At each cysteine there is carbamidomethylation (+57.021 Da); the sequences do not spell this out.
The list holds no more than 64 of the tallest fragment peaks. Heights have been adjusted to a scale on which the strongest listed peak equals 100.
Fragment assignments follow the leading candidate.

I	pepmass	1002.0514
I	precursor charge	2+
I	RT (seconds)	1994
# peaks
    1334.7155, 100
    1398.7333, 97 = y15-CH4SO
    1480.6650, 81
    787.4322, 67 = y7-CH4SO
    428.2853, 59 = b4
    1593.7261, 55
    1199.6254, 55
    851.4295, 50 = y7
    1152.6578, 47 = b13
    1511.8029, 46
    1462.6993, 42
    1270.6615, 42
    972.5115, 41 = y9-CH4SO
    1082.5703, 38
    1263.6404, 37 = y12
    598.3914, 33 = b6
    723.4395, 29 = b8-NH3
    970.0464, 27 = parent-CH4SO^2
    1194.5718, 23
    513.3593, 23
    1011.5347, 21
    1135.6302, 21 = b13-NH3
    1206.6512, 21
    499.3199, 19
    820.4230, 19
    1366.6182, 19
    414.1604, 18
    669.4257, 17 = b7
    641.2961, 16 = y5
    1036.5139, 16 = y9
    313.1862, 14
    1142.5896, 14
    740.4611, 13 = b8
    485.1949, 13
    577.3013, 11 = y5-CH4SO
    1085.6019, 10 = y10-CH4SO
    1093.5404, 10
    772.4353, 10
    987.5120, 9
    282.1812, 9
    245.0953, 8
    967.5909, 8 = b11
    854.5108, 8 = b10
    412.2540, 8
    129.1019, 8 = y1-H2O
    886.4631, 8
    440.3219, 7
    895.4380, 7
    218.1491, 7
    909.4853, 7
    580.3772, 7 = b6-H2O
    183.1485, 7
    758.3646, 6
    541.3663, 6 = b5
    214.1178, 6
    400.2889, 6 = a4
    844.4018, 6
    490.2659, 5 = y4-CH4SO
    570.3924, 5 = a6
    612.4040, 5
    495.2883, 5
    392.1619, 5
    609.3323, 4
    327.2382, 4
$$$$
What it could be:
#1 KVTVLGAAGGIGQPLSM[Oxidation]LM[Oxidation]K	0.90
Elemental formula: C87H155N23O26S2
Calculated monoisotopic mass: 2002.0955 Da
From protein: Malate dehydrogenase (PPAR00522_LOCUS17819, A0A6U0Y689)
Probable second peptide in the scan: NVVVIGGGDTGTDCIATSLR, charge 2, m/z 1003.00; its peaks: b2 214.12, b3 313.19, b4 412.25, y11 1194.57, y13 1366.62, y15 1480.67

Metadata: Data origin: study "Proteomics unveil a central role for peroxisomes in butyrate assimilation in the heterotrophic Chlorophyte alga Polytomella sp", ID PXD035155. Organism of origin: Polytomella sp. SAG 198.80. Experimental condition: strain: SAG 198.80; material: cells; medium: HBP medium with butyrate (1 gC/L); time: exponential growth phase. The peptides result from digestion with trypsin. For these measurements the instrument was Q Exactive HF.